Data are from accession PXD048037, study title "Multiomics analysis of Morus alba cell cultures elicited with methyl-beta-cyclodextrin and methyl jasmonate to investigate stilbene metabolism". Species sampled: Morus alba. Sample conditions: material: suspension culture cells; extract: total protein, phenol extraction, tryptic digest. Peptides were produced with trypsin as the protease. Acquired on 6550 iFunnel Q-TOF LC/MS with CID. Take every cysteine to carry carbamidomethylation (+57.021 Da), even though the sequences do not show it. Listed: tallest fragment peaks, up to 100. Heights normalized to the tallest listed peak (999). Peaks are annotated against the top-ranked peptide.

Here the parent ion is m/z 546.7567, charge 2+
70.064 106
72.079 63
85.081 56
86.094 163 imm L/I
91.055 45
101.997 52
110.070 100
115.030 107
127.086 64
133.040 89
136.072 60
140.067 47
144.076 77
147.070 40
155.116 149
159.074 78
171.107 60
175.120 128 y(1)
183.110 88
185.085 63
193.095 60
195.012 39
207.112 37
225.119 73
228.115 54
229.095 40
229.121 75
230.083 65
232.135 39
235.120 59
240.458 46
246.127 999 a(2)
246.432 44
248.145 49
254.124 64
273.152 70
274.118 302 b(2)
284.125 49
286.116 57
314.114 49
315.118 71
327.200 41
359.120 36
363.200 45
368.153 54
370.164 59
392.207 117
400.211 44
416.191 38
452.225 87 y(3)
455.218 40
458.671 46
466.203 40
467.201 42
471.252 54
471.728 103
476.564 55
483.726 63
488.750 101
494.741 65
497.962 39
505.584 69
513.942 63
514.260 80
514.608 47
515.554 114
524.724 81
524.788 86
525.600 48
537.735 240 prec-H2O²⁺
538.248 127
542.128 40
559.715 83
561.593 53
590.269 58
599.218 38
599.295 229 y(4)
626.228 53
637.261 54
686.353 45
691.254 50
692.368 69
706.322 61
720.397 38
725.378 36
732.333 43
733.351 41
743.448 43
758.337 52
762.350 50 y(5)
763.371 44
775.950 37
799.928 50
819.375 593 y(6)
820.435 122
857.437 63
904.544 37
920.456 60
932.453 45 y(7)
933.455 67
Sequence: CLGYFYNR (highly likely, 90%)
Formula: C50H69N13O13S | Matched intensity: 34% | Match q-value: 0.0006 | Measured neutral mass: 1091.499 Da | Order not fixed by the main ion series: Y6-N7